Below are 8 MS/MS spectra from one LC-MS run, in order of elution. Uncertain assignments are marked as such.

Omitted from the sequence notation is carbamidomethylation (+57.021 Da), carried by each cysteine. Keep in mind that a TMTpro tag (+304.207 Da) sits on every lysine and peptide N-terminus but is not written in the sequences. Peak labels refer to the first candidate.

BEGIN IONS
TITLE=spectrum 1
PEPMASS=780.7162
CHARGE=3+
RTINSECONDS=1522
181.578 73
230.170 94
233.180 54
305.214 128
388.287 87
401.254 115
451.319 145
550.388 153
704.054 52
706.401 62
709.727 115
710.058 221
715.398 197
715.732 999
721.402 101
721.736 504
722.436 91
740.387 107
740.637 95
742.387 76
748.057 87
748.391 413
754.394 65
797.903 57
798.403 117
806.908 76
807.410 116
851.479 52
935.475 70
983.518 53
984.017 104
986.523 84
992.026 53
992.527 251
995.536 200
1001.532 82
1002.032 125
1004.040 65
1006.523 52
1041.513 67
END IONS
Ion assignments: whole tag 305.214 | y1 451.319 | y2 550.388 | y4 722.436 | precursor-H3PO4 3+ 748.057 | y5 851.479
Sequence: GSRRSVS[+79.9663]AS[+79.9663]HEGDVK, long shot; GSRRS[+79.9663]VSAS[+79.9663]HEGDVK, long shot; GSRRS[+79.9663]VS[+79.9663]ASHEGDVK, long shot; GS[+79.9663]RRSVSAS[+79.9663]HEGDVK, long shot

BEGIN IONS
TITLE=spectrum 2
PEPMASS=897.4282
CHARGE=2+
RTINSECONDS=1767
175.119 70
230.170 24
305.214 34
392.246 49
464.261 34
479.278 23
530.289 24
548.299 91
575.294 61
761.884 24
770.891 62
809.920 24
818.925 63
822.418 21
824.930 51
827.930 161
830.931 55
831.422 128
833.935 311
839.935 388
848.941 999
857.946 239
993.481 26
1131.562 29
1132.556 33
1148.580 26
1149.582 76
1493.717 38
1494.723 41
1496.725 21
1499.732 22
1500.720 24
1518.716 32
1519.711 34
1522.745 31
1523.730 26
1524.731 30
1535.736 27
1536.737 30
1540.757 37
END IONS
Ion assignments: y1 175.119 | whole tag 305.214 | b1 392.246 | y4 464.261 | b2 479.278 | b3-H3PO4 548.299 | y5-H2O 575.294 | y10-NH3 1131.562 | y10-NH3 isotope 1132.556 | y10 1148.580
Sequence: SSS[+79.9663]PSSQREFAAR, very likely

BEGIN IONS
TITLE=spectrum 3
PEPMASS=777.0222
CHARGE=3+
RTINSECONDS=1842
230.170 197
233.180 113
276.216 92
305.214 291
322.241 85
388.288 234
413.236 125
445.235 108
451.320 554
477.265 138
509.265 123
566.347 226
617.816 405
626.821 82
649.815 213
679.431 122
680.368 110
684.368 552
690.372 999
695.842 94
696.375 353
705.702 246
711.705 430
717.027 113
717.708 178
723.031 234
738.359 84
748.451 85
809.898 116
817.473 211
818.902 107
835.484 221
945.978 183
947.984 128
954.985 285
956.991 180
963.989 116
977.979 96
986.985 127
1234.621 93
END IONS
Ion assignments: whole tag 305.214 | b5 2+ 445.235 | y1 451.320 | y2 566.347 | b9-H3PO4 2+ 649.815 | y3 679.431 | y4-H3PO4 748.451 | y5-H3PO4 835.484
Sequence: M[+15.9949]GHSRQPS[+79.9663]DSS[+79.9663]IDK, likely; M[+15.9949]GHSRQPS[+79.9663]DS[+79.9663]SIDK, long shot; M[+15.9949]GHS[+79.9663]RQPSDSS[+79.9663]IDK, long shot

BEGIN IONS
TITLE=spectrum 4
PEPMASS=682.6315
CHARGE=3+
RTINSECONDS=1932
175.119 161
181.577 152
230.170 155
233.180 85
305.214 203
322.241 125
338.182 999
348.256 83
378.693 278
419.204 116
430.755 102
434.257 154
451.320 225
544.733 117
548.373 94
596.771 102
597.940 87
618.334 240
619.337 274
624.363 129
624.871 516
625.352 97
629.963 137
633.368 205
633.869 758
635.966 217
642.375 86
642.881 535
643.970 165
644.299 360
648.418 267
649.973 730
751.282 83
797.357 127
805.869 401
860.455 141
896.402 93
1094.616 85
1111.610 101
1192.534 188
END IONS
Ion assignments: y1 175.119 | whole tag 305.214 | y2 338.182 | y5 2+ 378.693 | int. DFR 419.204 | y8 2+ 544.733 | b8-H3PO4 2+ 596.771 | a3 648.418 | precursor-H3PO4 3+ 649.973 | b11-H3PO4 2+ 805.869 | b5-H3PO4 860.455 | b8-H3PO4 1192.534
Sequence: RSQS[+79.9663]DCGDFRDYR, toss-up; RS[+79.9663]QSDCGDFRDYR, toss-up

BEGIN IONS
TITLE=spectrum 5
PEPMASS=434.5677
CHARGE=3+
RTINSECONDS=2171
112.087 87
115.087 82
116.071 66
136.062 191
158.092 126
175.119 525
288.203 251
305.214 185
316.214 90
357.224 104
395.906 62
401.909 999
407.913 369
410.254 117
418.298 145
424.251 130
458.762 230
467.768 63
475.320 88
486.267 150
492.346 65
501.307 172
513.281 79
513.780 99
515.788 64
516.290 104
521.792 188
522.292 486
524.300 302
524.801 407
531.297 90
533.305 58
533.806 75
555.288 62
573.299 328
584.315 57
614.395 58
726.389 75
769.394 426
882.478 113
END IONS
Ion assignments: Imm-R-NH3 112.087 | y1-NH3 158.092 | y1 175.119 | y2 288.203 | whole tag 305.214 | b3 2+ 316.214 | y3-H3PO4 357.224 | precursor-H3PO4 3+ 401.909 | b1 418.298 | b5 2+ 424.251 | b6-H3PO4 2+ 458.762 | b2 475.320 | y4-H3PO4 486.267 | b7-H2O 2+ 555.288 | y5-H3PO4 573.299 | b3-NH3 614.395
Sequence: LGRSES[+79.9663]LR, near certain

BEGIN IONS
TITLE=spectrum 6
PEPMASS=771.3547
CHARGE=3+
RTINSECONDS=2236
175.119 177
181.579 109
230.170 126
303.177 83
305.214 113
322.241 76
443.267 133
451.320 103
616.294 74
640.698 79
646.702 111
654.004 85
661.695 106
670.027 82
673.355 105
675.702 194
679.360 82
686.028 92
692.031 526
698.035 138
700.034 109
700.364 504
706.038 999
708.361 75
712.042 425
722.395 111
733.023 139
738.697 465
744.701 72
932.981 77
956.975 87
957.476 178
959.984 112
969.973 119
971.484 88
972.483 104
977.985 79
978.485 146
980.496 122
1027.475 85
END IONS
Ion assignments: y1 175.119 | whole tag 305.214 | y8 2+ 443.267 | precursor-H3PO4 3+ 738.697
Sequence: S[+79.9663]QGCSREAS[+79.9663]PSRLSVAR, long shot; SQGCS[+79.9663]REAS[+79.9663]PSRLSVAR, long shot; S[+79.9663]QGCS[+79.9663]REASPSRLSVAR, long shot

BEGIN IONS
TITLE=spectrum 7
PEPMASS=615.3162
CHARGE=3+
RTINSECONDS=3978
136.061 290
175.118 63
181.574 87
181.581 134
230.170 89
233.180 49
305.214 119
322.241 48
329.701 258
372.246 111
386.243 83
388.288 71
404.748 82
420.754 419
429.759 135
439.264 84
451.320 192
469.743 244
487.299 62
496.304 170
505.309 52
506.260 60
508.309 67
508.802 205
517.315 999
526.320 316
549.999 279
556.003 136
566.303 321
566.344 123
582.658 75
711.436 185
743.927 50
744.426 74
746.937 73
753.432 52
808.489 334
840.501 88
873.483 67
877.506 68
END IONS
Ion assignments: whole tag 305.214 | b3-H3PO4 2+ 329.701 | b4-H3PO4 2+ 386.243 | y4 2+ 404.748 | y5-H3PO4 2+ 439.264 | y1 451.320 | b5-H3PO4 2+ 469.743 | precursor-H3PO4 3+ 582.658 | y3 711.436 | y4 808.489 | y5-H3PO4 877.506
Sequence: RQS[+79.9663]IS[+79.9663]PPYK, near certain

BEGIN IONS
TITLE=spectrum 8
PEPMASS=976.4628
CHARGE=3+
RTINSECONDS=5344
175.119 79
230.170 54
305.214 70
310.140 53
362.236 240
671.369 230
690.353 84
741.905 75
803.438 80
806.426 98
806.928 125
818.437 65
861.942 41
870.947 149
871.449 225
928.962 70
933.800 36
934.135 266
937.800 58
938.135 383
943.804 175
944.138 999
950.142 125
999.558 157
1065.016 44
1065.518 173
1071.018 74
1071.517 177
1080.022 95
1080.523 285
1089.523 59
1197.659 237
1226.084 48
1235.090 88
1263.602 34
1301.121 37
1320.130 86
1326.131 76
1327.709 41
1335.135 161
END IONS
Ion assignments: y1 175.119 | whole tag 305.214 | int. PPD 310.140 | b1 362.236 | b4 671.369 | y8 690.353 | y15 2+ 741.905 | y9 803.438 | y16 2+ 806.426 | y16 2+ isotope 806.928 | b5 818.437 | y17-H2O 2+ 861.942 | y17 2+ 870.947 | y17 2+ isotope 871.449 | precursor-H3PO4 3+ 943.804 | y11 999.558 | y21-H3PO4 2+ 1080.022 | b8-H3PO4 1089.523 | y13 1197.659
Sequence: GPPDFS[+79.9663]SDEEREPTPVLGSGASVGR, toss-up; GPPDFSS[+79.9663]DEEREPTPVLGSGASVGR, toss-up

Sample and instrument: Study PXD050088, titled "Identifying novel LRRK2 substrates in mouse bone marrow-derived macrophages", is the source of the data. The specimen is from Mus musculus. The study asks how the Parkinson's disease-linked LRRK2 G2019S variant, and a kinase-dead D1994A mutant, change LRRK2 substrate phosphorylation in mouse bone marrow-derived macrophages after lysosomal damage. Wild-type and mutant macrophages, untreated or treated with LLOMe, were compared by TMTpro 16-plex proteomics and phosphoproteomics with four replicates per condition. Recorded for this sample: material: bone marrow-derived macrophages. Enzyme used for proteolysis: trypsin. Acquired on Orbitrap Eclipse with HCD.